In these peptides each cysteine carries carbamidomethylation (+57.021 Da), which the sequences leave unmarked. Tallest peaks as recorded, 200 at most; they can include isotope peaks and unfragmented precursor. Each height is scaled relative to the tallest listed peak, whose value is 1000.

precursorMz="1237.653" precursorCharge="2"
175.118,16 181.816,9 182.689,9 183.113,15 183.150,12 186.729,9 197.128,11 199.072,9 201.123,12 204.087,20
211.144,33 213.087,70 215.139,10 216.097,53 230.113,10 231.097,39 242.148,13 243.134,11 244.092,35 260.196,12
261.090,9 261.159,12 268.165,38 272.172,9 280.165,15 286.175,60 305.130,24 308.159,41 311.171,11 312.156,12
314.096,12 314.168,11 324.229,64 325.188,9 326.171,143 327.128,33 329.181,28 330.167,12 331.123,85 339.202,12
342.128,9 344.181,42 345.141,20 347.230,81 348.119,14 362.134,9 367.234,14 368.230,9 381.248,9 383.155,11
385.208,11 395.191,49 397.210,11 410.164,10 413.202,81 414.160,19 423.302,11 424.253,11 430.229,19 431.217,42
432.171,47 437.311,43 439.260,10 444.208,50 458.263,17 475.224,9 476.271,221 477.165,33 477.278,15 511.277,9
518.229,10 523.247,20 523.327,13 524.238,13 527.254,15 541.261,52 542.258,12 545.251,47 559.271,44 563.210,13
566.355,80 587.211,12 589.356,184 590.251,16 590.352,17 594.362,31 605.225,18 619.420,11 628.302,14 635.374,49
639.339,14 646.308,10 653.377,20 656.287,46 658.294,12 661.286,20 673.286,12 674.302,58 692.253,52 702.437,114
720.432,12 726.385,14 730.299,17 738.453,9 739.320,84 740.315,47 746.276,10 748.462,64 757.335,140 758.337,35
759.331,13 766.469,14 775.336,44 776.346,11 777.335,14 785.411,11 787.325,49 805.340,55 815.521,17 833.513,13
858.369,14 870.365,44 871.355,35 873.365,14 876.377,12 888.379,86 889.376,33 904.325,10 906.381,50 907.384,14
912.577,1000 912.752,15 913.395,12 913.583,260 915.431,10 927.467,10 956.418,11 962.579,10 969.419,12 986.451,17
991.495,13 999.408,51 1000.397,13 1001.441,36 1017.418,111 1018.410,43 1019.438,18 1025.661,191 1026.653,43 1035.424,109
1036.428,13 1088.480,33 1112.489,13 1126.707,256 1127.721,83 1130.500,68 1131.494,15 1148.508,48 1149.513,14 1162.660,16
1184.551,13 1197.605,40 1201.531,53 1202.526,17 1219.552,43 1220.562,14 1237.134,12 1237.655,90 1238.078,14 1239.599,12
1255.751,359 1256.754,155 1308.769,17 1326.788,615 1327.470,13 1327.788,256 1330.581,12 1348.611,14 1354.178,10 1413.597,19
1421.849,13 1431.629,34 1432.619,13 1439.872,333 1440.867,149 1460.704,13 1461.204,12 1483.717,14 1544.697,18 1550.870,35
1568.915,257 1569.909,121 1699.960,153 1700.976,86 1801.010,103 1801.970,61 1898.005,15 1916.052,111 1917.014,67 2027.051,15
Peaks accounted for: 260.196 y2+ +IK | 347.230 y3+ +S | 476.271 y4+ +E | 589.356 y5+ +I | 702.437 y6+ +L | 815.521 y7+ +L | 912.577 y8+ +P | 1025.661 y9+ +I | 1126.707 y10+ +T | 1255.751 y11+ +E | 1326.788 y12+ +A | 1439.872 y13+ +L | 720.432 y13++ | 1568.915 y14+ +E | 1699.960 y15+ +M | 1801.010 y16+ +T | 1916.052 y17+ +D | 231.097 b2+ +ET | 344.181 b3+ +L | 431.217 b4+ +S | 559.271 b5+ +Q | 674.302 b6+ +D | 906.381 b8+ +TM | 1035.424 b9+ +E | 1148.508 b10+ +L | 1219.552 b11+ +A | 458.263 y4-H2O+ | 1308.769 y12-H2O+ | 1421.849 y13-H2O+ | 1898.005 y17-H2O+ | 2027.051 y18-NH3+ | 213.087 b2-H2O+ | 326.171 b3-H2O+ | 413.202 b4-H2O+ | 541.261 b5-H2O+ | 656.287 b6-H2O+ | 757.335 b7-H2O+ | 888.379 b8-H2O+ | 1017.418 b9-H2O+ | 1130.500 b10-H2O+ | 1201.531 b11-H2O+ | 1330.581 b12-H2O+ | 1431.629 b13-H2O+ | 1544.697 b14-H2O+ | 646.308 a6+ | 1237.655 precursor++ | 183.113 int LS-H2O | 183.150 int IP-CO | 197.128 int TL-H2O | 201.123 int LS | 211.144 int IP | 215.139 int TL | 216.097 int SQ | 243.134 int EL | 244.092 int QD | 261.090 int ME | 311.171 int LSQ-H2O | 312.156 int IES-H2O | 324.229 int IPL | 327.128 int QDT-H2O | 329.181 int LSQ | 330.167 int IES | 331.123 int SQD | 345.141 int QDT | 430.229 int TLSQ | 432.171 int SQDT | 437.311 int IPLL | 444.208 int LSQD | 475.224 int TMEL | 477.165 int DTME | 566.355 int PLLIE | 477.278 y4+ isotope | 758.337 b7-H2O+ isotope | 889.376 b8-H2O+ isotope | 907.384 b8+ isotope | 913.583 y8+ isotope | 1036.428 b9+ isotope | 1149.513 b10+ isotope | 1202.526 b11-H2O+ isotope | 1220.562 b11+ isotope | 1256.754 y11+ isotope | 1327.788 y12+ isotope | 1440.867 y13+ isotope | 1569.909 y14+ isotope | 1700.976 y15+ isotope
Best candidate: ETLSQDTMELAETIPLLIESIK [high, 99%]
Formula: C108H184N24O39S | Calculated mass: 2473.2873 Da | Explained intensity: 76% | Protein: Talin-2 (PSYICH_LOCUS14856, A0A9P0D632) | Position in protein: 969-990 | Measured neutral mass: 2473.291 Da | Order not fixed by the main ion series: E1-T2, I21-K22

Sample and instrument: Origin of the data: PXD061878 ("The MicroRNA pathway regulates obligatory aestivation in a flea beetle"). Taxon: Psylliodes chrysocephalus. Sample conditions: material: whole body, adult females (pool of 4). Peptides were produced with trypsin as the protease. MS/MS on Q Exactive, fragmentation by HCD.